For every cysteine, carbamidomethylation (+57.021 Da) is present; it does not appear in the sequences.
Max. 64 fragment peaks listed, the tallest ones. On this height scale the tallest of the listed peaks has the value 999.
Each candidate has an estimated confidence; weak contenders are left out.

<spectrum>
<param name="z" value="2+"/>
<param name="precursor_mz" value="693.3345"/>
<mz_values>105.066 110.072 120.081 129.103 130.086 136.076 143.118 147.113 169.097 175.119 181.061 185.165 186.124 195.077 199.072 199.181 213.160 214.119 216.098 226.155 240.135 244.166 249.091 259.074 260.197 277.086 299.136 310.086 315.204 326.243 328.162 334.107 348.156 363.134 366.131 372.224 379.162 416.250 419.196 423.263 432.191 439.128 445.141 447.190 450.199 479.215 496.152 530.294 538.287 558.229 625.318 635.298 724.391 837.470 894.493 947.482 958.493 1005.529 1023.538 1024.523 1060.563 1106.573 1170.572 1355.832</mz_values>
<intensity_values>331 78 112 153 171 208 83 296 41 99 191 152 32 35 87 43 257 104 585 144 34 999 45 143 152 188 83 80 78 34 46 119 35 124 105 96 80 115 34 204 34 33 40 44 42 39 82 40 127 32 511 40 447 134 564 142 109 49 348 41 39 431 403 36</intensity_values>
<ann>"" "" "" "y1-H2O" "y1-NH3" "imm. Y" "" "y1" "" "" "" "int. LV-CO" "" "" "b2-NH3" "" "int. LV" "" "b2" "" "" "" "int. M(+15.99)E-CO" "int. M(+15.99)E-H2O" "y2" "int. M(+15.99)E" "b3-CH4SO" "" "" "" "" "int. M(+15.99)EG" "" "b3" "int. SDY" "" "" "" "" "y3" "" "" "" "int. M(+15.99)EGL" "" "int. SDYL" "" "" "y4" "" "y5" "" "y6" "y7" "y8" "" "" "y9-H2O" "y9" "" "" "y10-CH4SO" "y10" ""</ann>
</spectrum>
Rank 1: SQM(+15.99)EGLVSDYLK (99%)
Mods: oxidation on M3; Formula: C59H96N14O22S; Protein: S-(hydroxymethyl)glutathione dehydrogenase (BJF96_g2652, A0A2J8FS23); Species: Verticillium dahliae; Neutral mass: 1384.654 Da; Residues the ladder does not order: S1-Q2

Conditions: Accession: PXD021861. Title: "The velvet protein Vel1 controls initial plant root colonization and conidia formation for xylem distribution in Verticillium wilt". The specimen is from Verticillium dahliae JR2. Conditions of this sample: strain: JR2; material: mycelium; medium: potato dextrose medium; time: 72 h growth; extract: GFP-Trap affinity pull-down. Protease used: trypsin. Spectrometer: Q Exactive HF. Multiply charged fragments may be listed at their singly charged m/z, since the data were charge-deconvoluted.